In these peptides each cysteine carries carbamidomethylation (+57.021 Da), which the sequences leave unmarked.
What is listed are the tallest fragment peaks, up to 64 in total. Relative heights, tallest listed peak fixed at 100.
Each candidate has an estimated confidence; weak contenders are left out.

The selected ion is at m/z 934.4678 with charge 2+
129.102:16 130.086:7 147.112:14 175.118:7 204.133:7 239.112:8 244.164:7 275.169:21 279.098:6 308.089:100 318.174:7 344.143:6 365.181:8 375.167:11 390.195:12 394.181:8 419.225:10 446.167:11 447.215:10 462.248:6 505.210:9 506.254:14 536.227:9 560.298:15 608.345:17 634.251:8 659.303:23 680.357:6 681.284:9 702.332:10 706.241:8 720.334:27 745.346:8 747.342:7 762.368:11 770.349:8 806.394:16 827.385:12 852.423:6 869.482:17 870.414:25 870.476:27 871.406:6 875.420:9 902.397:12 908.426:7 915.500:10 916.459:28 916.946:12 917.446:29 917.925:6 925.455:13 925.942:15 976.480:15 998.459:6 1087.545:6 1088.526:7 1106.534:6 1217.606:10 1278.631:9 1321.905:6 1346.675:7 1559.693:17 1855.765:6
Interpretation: QQHQELQTLQQSTNGK (99%)
Modifications: none; Formula: C76H126N26O29; Calculated mass: 1866.9184 Da; Bonds covered: 9 of 15; Protein: Early endosome antigen 1 (eea1, F1QS51); Residues: 475-490; Species: Danio rerio; Measured neutral mass: 1866.921 Da
Annotation:
129.102 16 y1-H2O
130.086 7 y1-NH3
147.112 14 y1
175.118 7 unknown
204.133 7 y2
239.112 8 b2-H2O
244.164 7 unknown
275.169 21 unknown
279.098 6 unknown
308.089 100 unknown
318.174 7 y3
344.143 6 unknown
365.181 8 unknown
375.167 11 unknown
390.195 12 unknown
394.181 8 b3
419.225 10 y4
446.167 11 unknown
447.215 10 unknown
462.248 6 unknown
505.210 9 b4-NH3
506.254 14 y5
536.227 9 unknown
560.298 15 unknown
608.345 17 unknown
634.251 8 b5-NH3
659.303 23 unknown
680.357 6 unknown
681.284 9 unknown
702.332 10 unknown
706.241 8 unknown
720.334 27 unknown
745.346 8 y7-NH3
747.342 7 b6-NH3
762.368 11 y7
770.349 8 unknown
806.394 16 y14++
827.385 12 unknown
852.423 6 unknown
869.482 17 unknown
870.414 25 unknown
870.476 27 unknown
871.406 6 unknown
875.420 9 unknown
902.397 12 unknown
908.426 7 unknown
915.500 10 unknown
916.459 28 unknown
916.946 12 unknown
917.446 29 unknown
917.925 6 unknown
925.455 13 precursor-H2O++
925.942 15 precursor-NH3++
976.480 15 unknown
998.459 6 unknown
1087.545 6 unknown
1088.526 7 unknown
1106.534 6 unknown
1217.606 10 unknown
1278.631 9 unknown
1321.905 6 unknown
1346.675 7 y12
1559.693 17 unknown
1855.765 6 unknown

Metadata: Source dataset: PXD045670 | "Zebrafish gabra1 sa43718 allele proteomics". Sample organism: Danio rerio. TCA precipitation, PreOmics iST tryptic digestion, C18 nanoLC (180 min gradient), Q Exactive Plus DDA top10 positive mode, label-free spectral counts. Sample conditions: material: whole brain homogenate. Peptides were produced with trypsin as the protease.